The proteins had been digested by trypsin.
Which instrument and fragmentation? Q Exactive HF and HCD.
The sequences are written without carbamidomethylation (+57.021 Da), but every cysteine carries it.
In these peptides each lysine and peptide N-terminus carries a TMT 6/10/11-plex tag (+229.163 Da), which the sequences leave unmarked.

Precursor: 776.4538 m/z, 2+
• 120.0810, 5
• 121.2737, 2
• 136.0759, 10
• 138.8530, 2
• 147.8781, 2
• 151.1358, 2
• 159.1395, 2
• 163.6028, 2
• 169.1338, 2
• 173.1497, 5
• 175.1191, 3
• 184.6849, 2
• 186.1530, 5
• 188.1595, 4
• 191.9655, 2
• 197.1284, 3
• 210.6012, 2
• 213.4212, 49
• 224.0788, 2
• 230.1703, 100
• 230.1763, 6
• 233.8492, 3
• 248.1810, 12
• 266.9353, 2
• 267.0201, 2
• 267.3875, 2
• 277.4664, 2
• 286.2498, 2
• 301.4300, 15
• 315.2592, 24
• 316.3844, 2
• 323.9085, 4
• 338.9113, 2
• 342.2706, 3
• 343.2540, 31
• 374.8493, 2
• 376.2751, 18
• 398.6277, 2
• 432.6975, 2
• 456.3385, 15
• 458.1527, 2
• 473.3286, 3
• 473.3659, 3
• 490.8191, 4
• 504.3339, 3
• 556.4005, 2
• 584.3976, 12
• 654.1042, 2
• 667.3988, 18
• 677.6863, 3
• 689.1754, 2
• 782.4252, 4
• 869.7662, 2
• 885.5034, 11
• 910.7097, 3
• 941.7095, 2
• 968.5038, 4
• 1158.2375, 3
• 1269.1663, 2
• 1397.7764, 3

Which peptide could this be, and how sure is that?
LLQWDYQK (0.99)

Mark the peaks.
376.2751 → y1
504.3339 → y2
667.3988 → y3
782.4252 → y4
968.5038 → y5
343.2540 → b1
456.3385 → b2
584.3976 → b3
885.5034 → b5
315.2592 → a1
556.4005 → a3
136.0759 → Y immonium
230.1703 → whole tag

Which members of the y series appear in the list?
y1, y2, y3, y4 and y5.

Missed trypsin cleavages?
None present.

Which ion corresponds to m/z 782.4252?
At m/z 782.4252 the ion is y4, which denotes the last 4 residues (DYQK), charge 1+.